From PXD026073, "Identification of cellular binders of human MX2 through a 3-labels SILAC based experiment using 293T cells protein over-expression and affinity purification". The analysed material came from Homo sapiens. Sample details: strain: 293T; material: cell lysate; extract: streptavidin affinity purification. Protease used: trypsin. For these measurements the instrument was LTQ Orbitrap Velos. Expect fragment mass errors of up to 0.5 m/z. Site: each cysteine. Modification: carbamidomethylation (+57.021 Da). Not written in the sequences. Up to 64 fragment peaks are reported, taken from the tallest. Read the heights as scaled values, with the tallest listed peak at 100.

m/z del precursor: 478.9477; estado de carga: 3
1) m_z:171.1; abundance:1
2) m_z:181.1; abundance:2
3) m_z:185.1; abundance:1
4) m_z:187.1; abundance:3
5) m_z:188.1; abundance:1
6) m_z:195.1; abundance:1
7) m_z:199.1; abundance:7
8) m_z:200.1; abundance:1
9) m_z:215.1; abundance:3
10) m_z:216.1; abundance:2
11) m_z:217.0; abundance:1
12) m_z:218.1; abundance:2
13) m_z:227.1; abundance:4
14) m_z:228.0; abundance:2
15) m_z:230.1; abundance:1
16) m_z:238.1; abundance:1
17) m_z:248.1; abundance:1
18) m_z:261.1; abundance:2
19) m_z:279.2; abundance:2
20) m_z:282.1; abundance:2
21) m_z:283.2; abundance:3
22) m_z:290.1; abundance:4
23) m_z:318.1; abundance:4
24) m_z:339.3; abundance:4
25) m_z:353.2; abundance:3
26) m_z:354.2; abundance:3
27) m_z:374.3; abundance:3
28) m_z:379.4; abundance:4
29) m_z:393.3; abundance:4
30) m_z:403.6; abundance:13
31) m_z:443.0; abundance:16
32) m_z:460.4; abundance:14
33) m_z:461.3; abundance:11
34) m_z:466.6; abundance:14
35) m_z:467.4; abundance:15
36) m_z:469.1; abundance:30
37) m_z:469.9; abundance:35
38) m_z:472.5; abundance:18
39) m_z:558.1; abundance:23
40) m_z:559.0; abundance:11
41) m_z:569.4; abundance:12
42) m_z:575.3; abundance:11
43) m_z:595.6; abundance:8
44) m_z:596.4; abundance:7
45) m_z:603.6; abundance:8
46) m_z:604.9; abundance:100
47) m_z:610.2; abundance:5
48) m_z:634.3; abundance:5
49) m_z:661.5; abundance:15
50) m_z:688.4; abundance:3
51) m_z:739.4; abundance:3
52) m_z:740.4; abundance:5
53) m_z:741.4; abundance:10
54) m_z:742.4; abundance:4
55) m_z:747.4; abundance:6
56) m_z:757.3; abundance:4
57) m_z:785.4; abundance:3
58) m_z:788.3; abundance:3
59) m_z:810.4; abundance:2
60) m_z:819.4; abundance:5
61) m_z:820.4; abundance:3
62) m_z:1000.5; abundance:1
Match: IIAHAQLLEQHR(+6) (high)
Molecular formula: C57[13C]6H105N21O17; Precursor error: +1.0 ppm; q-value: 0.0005; Protein: Multifunctional protein CAD (CAD, P27708); Taxon: Homo sapiens; Residues the ladder does not order: A5-Q6, E9-Q10, H11-R12
Peak annotations:
199.1 → a2
218.1 → b4²⁺
227.1 → b2
318.1 → y2
403.6 → y10³⁺
569.4 → y9²⁺
575.3 → y4
604.9 → y10²⁺
634.3 → b6
661.5 → y11²⁺
688.4 → y5
747.4 → b7